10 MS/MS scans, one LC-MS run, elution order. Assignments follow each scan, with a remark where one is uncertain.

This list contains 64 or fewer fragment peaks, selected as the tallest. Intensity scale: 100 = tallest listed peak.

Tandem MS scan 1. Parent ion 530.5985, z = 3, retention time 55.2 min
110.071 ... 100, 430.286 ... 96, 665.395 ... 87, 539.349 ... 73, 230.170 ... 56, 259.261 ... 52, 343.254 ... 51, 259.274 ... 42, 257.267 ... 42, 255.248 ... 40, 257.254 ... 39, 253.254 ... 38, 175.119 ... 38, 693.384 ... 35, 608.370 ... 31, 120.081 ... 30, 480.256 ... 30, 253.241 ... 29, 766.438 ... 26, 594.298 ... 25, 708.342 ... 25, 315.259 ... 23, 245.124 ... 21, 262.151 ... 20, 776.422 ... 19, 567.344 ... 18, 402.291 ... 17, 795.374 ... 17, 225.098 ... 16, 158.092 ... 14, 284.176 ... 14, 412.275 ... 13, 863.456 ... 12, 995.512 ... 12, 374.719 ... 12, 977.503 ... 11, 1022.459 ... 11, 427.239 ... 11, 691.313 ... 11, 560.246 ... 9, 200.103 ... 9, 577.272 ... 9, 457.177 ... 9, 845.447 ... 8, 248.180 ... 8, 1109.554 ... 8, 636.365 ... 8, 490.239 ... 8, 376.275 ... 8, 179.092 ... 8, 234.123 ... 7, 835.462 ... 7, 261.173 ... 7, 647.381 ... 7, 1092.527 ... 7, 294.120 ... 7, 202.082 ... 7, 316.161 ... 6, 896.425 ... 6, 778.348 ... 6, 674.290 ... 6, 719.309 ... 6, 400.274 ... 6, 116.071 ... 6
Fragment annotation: no assignments
Suggested sequence: no peptide assigned

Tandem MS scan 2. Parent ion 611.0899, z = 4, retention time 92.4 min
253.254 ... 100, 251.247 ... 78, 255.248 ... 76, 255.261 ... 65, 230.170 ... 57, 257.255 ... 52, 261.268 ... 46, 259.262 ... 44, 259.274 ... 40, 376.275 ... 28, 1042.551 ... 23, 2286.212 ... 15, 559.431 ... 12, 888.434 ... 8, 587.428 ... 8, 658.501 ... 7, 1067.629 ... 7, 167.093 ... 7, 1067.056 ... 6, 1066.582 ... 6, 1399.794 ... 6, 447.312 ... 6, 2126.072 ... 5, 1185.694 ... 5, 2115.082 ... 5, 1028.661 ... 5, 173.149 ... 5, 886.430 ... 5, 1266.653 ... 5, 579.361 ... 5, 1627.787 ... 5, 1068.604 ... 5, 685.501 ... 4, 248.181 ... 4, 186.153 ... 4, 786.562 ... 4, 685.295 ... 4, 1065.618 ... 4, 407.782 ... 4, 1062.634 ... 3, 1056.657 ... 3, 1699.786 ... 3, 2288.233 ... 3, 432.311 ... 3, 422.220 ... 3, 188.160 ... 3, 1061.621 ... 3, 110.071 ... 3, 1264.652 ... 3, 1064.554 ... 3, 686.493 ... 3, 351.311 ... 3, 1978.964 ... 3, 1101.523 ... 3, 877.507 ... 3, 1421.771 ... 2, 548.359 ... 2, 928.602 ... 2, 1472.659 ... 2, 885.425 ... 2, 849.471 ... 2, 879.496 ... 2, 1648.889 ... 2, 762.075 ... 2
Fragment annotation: 376.275 -> y1; 447.312 -> y2; 548.359 -> y3; 1627.787 -> y13; 587.428 -> b1; 686.493 -> b2; 407.782 -> b3²⁺; 928.602 -> b5; 1056.657 -> b6; 1185.694 -> b7; 1421.771 -> b9; 1648.889 -> b11; 559.431 -> a1; 658.501 -> a2; 786.562 -> a3; 1028.661 -> a6; 230.170 -> whole tag
Suggested sequence: [TMT6plex]-K[TMT6plex]VQGGQEVDINMNTAK[TMT6plex] and a sodium ion in place of a proton (+21.982 Da), position not fixed by the fragments (confidence 40%)

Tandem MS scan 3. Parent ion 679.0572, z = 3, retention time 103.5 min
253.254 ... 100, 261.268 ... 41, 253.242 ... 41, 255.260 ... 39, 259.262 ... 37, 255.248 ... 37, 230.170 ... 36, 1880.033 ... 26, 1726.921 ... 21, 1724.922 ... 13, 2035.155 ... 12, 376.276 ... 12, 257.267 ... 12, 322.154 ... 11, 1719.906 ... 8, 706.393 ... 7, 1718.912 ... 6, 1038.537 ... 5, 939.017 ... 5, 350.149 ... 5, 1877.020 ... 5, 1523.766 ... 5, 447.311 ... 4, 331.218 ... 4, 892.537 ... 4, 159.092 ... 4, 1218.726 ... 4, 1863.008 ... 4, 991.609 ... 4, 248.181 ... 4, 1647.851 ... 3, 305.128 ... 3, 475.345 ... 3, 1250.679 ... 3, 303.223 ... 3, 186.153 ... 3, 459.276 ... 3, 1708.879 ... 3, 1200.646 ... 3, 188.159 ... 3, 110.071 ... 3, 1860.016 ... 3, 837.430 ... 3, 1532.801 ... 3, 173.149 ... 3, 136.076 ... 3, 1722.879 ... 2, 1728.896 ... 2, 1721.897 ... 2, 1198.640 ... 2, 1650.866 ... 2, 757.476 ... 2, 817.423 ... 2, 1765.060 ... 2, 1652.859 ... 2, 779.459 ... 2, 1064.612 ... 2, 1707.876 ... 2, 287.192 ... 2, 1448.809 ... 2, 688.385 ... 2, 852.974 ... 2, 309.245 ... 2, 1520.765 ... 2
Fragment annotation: no assignments
Suggested sequence: unidentified

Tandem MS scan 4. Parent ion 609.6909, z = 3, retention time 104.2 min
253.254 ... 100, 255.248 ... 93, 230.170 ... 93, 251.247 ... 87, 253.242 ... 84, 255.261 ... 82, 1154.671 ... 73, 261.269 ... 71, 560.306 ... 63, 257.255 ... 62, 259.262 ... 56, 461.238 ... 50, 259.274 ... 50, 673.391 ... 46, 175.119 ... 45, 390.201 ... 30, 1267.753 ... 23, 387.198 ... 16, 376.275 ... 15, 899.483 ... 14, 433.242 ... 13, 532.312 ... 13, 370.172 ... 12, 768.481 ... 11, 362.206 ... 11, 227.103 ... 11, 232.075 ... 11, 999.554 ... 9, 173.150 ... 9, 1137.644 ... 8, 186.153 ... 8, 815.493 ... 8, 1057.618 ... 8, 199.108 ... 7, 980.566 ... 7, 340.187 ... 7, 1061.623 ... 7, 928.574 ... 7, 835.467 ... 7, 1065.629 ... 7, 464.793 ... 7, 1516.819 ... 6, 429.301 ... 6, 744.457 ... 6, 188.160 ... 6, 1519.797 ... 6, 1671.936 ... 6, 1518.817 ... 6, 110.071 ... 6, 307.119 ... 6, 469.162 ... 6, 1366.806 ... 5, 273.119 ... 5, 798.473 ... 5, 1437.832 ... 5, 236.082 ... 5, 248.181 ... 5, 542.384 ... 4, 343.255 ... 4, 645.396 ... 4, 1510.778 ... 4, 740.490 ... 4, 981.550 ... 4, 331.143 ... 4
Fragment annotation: 175.119 -> y1; 387.198 -> y3; 744.457 -> y4; 815.493 -> y5; 928.574 -> y6; 464.793 -> y6²⁺; 1057.618 -> y7; 1154.671 -> y8; 1267.753 -> y9; 390.201 -> b1; 461.238 -> b2; 560.306 -> b3; 673.391 -> b4; 899.483 -> b6; 273.119 -> y2-NH3; 370.172 -> y3-NH3; 798.473 -> y5-NH3; 1137.644 -> y8-NH3; 362.206 -> a1; 433.242 -> a2; 532.312 -> a3; 645.396 -> a4; 340.187 -> internal LPE; 542.384 -> internal IAK[TMT6plex]; 768.481 -> internal PEIAK[TMT6plex]; 230.170 -> whole tag
Suggested sequence: [TMT6plex]-C[Carbamidomethyl]AVLPEIAK[TMT6plex]PDR (confidence 99%)
Modified residues: a TMT 6/10/11-plex tag on the N-terminus, carbamidomethylation on C1 and a TMT 6/10/11-plex tag on K9
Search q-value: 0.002
Cleavage: one end was not made by the enzyme
Stretches of unproven order: P10-D11

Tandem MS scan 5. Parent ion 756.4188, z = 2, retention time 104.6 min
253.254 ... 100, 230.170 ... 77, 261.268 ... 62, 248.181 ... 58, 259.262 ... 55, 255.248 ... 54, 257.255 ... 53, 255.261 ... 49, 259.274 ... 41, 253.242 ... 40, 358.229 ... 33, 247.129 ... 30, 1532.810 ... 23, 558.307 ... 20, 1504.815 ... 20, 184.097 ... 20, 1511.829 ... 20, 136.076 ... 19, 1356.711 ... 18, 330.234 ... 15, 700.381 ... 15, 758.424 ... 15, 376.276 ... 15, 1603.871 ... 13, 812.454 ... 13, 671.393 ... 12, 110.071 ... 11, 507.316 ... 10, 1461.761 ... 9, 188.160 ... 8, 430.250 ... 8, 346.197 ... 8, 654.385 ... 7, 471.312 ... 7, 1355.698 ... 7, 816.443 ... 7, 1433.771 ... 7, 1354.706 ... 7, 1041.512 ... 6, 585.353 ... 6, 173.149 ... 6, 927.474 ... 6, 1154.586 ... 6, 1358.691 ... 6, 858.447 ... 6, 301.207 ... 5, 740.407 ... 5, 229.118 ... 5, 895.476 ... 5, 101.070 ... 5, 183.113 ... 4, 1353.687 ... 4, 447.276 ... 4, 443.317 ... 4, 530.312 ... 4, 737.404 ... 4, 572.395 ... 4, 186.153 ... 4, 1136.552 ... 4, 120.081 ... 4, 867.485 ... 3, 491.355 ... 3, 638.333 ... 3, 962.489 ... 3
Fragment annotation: 376.276 -> y1; 507.316 -> y2; 654.385 -> y3; 812.454 -> y5; 927.474 -> y6; 1041.512 -> y7; 1154.586 -> y8; 358.229 -> b1; 471.312 -> b2; 585.353 -> b3; 700.381 -> b4; 858.447 -> b6; 1136.552 -> b8; 330.234 -> a1; 443.317 -> a2; 1511.829 -> p; 101.070 -> immonium Q; 120.081 -> immonium F; 230.170 -> whole tag
Suggested sequence: [TMT6plex]-QINN[Deamidated]GTFMK[TMT6plex] (confidence 90%)
Modified residues: a TMT 6/10/11-plex tag on the N-terminus, deamidation on N4 and a TMT 6/10/11-plex tag on K9
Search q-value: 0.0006
Stretches of unproven order: G5-T6

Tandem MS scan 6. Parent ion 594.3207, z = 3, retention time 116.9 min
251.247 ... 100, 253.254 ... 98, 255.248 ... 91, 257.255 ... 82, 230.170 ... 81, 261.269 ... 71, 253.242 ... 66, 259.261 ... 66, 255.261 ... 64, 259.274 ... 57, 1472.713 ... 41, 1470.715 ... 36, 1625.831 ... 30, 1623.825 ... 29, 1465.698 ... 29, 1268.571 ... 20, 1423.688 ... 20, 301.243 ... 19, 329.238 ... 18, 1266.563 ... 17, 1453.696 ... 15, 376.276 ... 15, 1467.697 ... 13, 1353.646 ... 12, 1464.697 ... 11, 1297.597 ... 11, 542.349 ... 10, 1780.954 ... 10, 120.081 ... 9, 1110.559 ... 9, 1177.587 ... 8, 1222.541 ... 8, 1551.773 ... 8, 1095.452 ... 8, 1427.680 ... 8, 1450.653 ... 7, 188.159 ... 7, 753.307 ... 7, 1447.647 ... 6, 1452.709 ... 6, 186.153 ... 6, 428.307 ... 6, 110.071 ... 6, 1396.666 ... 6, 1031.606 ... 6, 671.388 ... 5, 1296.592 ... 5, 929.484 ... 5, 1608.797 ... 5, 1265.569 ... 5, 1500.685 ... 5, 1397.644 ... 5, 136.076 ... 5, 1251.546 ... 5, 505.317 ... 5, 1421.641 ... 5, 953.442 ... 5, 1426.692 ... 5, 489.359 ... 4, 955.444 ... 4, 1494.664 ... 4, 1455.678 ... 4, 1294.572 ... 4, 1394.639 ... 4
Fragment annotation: no assignments
Suggested sequence: unassigned

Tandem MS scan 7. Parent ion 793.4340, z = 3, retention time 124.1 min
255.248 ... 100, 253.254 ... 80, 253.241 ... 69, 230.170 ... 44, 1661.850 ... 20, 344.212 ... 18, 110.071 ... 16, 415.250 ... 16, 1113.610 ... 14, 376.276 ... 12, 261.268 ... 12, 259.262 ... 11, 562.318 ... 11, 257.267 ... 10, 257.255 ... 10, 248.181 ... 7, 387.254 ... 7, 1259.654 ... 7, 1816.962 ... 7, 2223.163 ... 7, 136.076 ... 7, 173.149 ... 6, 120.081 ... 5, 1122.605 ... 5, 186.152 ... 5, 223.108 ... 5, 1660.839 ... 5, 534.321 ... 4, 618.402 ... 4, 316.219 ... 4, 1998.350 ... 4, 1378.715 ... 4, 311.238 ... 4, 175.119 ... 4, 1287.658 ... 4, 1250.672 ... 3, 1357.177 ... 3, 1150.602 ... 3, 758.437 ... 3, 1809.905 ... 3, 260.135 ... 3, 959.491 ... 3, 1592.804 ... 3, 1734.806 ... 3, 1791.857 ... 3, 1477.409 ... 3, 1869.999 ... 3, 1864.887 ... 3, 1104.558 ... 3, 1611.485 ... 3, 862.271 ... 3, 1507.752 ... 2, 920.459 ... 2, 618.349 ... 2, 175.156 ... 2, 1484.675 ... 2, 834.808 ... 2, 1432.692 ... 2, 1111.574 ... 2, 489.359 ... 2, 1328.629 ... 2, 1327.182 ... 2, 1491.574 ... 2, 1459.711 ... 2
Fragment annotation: 376.276 -> y1; 489.359 -> y2; 618.402 -> y3; 1816.962 -> y13; 344.212 -> b1; 415.250 -> b2; 562.318 -> b3; 758.437 -> b5; 1150.602 -> b8; 1287.658 -> b9; 316.219 -> a1; 387.254 -> a2; 534.321 -> a3; 1122.605 -> a8; 110.071 -> immonium H; 120.081 -> immonium F; 136.076 -> immonium Y; 230.170 -> whole tag
Suggested sequence: [TMT6plex]-NAFPVIEQHPYNVEIK[TMT6plex], carrying a sodium ion in place of a proton (+21.982 Da) at an undetermined site (confidence 90%)

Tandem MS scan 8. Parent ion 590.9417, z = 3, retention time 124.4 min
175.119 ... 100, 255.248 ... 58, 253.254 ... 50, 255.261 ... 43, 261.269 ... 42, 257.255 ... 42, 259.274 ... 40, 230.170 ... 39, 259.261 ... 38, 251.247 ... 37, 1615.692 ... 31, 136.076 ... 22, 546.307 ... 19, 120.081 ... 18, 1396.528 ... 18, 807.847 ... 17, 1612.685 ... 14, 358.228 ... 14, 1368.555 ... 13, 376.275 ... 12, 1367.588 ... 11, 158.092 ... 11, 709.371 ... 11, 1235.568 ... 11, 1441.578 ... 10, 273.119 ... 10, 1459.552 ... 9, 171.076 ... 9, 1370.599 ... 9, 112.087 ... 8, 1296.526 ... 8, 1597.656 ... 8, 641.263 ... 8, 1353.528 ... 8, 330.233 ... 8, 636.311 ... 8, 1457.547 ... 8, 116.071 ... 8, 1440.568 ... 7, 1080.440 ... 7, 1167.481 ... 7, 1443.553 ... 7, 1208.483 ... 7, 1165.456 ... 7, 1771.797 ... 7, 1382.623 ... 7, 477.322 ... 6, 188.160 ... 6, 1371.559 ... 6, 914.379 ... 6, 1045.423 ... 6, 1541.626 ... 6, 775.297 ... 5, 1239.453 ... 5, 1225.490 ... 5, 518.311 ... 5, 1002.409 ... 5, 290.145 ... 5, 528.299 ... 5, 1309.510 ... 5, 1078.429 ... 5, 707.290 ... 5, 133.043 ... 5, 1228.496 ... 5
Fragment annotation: no assignments
Suggested sequence: not identified

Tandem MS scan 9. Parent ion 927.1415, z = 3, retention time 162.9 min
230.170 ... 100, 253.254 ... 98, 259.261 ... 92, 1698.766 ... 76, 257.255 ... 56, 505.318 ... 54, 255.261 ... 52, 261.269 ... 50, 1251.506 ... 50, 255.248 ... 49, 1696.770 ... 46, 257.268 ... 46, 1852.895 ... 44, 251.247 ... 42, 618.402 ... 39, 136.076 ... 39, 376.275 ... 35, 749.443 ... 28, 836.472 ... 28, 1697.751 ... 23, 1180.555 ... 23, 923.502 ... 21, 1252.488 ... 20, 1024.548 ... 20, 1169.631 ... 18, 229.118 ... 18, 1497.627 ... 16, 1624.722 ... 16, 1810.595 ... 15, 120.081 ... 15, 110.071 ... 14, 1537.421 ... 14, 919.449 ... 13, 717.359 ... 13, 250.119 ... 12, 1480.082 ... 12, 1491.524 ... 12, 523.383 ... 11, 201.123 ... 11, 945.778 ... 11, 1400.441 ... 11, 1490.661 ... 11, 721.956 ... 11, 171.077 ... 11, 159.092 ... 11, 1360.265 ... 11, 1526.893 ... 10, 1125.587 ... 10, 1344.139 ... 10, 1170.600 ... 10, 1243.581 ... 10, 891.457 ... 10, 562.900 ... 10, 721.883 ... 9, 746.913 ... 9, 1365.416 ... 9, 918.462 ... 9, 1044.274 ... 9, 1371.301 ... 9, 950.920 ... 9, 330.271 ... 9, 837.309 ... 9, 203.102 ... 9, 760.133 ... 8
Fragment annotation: 376.275 -> y1; 505.318 -> y2; 618.402 -> y3; 749.443 -> y4; 836.472 -> y5; 923.502 -> y6; 1024.548 -> y7; 203.102 -> b2; 919.449 -> b6; 1180.555 -> b8; 891.457 -> a6; 717.359 -> internal DEDK[TMT6plex]; 120.081 -> immonium F; 136.076 -> immonium Y; 230.170 -> whole tag
Suggested sequence: TTDEDK[TMT6plex]FNYLDLATSSMLEK[TMT6plex] (confidence 99%)
Modified residues: a TMT 6/10/11-plex tag on K6 and a TMT 6/10/11-plex tag on K20
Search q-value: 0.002
Stretches of unproven order: D3-K6, F7-N8, Y9-A13

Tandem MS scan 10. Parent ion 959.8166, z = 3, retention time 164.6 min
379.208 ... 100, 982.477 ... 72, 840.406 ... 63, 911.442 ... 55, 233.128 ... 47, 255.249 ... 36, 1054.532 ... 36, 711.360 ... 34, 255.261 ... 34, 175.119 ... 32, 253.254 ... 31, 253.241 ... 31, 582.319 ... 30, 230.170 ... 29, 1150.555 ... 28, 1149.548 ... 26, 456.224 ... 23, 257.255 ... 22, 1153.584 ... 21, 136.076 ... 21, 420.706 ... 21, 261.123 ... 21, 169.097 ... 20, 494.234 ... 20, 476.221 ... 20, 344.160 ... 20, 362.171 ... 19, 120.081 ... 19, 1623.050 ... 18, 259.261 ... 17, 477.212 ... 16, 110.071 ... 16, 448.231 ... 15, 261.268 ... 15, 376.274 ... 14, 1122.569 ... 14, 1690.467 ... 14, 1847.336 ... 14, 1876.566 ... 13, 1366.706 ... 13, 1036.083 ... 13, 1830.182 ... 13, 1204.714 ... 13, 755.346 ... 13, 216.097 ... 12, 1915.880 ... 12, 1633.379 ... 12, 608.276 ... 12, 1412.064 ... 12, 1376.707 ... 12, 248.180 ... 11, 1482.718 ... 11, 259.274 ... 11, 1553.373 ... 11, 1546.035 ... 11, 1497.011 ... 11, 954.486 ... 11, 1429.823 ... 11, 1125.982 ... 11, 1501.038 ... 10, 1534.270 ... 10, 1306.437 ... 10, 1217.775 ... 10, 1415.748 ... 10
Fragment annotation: 175.119 -> y1; 379.208 -> y3; 494.234 -> y4; 608.276 -> y5; 755.346 -> y6; 1054.532 -> y9; 1366.706 -> y12; 582.319 -> b3; 711.360 -> b4; 840.406 -> b5; 420.706 -> b5²⁺; 911.442 -> b6; 456.224 -> b6²⁺; 982.477 -> b7; 476.221 -> y4-H2O; 477.212 -> y4-NH3; 954.486 -> a7; 169.097 -> internal AP; 216.097 -> internal TN; 233.128 -> internal PY-CO; 261.123 -> internal PY; 344.160 -> internal PYT-H2O; 362.171 -> internal PYT; 110.071 -> immonium H; 120.081 -> immonium F; 136.076 -> immonium Y; 230.170 -> whole tag
Suggested sequence: [TMT6plex]-NTHEEAAPAPYTNVVSVIFNN[Deamidated]GFR (confidence 99%)
Modified residues: a TMT 6/10/11-plex tag on the N-terminus and deamidation on N21
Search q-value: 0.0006
Stretches of unproven order: N1-H3, P8-T12, N13-V15, S16-I18, G22-F23

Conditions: Species sampled: Mytilus galloprovincialis. The sample: material: oocytes; multiplexed conditions: seawater control, DMSO 1.5 M, ethylene glycol 1.5 M, each cryoprotectant with flash freezing or monitored slow freezing; fraction: 5. Enzyme: trypsin. Instrument = LTQ Orbitrap Elite.